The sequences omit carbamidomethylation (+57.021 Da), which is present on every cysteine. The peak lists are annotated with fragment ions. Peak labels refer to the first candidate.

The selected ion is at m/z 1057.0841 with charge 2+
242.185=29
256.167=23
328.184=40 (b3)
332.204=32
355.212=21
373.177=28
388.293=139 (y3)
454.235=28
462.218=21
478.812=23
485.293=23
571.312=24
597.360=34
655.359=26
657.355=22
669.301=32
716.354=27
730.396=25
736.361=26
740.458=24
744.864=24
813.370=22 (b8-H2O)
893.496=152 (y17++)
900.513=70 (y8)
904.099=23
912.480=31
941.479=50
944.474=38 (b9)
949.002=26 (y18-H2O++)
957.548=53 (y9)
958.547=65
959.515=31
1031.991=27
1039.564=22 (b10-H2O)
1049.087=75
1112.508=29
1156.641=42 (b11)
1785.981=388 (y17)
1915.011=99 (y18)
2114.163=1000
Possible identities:
1) VVEPGDFSILVGPNSVDLKK | 90%
Mods: none; Molecular formula: C96H157N23O30; Monoisotopic mass: 2112.1467 Da; Error: +3.3 ppm; Bonds covered: 6 of 19; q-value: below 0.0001; Protein: beta-glucosidase (CCNA_03149, A0A0H3CBJ4); Taxon: Caulobacter vibrioides; Neutral mass: 2112.154 Da; Order not fixed by the main ion series: P4-I9, L10-V11, P13-D17, L18-K20

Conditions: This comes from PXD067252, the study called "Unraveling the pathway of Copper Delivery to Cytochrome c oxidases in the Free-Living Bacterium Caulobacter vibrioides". Species of origin: Caulobacter vibrioides NA1000. Recorded for this sample: strain: NA1000; material: whole cells. Digestion enzyme: trypsin. Mass spectrometer used: timsTOF Pro.